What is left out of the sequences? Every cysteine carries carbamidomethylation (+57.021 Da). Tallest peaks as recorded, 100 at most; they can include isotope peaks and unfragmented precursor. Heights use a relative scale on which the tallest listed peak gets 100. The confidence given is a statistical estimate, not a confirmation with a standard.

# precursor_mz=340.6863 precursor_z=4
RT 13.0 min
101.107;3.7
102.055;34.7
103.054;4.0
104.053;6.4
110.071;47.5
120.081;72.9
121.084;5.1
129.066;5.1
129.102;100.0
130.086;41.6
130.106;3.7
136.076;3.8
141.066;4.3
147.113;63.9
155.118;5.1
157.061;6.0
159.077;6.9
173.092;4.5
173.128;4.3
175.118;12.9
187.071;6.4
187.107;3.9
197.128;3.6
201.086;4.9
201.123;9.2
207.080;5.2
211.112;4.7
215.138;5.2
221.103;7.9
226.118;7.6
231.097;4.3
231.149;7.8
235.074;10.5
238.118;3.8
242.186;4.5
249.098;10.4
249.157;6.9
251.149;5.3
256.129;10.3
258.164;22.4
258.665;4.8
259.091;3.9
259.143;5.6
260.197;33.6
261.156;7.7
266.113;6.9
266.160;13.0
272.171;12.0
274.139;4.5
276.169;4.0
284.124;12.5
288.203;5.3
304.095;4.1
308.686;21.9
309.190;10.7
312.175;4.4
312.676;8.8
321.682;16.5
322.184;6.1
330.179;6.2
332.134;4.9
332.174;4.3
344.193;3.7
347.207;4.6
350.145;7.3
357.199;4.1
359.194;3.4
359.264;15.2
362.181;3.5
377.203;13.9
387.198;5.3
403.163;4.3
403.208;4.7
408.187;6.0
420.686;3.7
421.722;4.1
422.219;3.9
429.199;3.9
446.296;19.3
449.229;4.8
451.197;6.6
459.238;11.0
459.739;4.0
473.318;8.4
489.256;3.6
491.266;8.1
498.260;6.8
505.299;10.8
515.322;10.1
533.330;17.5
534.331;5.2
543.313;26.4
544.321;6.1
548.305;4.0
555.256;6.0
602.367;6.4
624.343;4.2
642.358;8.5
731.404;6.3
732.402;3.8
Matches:
1. KFAEEIHKTEK, probability 99%
Modifications: none | Mass error: -2.4 ppm | Cleavages seen: 6 of 10 | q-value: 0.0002 | Protein: RDH12 (MEDL_23980, A0A8S3RUL3) | Precursor neutral mass: 1358.716 Da | Residues the ladder does not order: K1-F2, E4-I6, T9-E10
Identified fragments: a1 = 101.107 | Imm-E = 102.055 | Imm-H = 110.071 | Imm-F = 120.081 | Imm-F isotope = 121.084 | y1-H2O = 129.102 | y1-NH3 = 130.086 | y1-H2O isotope = 130.106 | y1 = 147.113 | b2-NH3 = 259.143 | b2 = 276.169 | y5-H2O(2+) = 312.676 | y5(2+) = 321.682 | y5(2+) isotope = 322.184 | b3-NH3 = 330.179 | b3 = 347.207 | y3-H2O = 359.194 | y3 = 377.203 | y8-H2O(2+) = 498.260 | y4 = 505.299 | y5-H2O = 624.343 | y5 = 642.358

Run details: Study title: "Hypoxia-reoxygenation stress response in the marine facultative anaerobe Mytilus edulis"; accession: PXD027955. The origin of the sample is Mytilus edulis. The sample: material: digestive gland mitochondria; extract: phosphoprotein enrichment; treatment: hypoxia-reoxygenation (10 min anoxia, 15 min reoxygenation). Proteins were cut into peptides with trypsin. What were the spectra measured on? Q Exactive.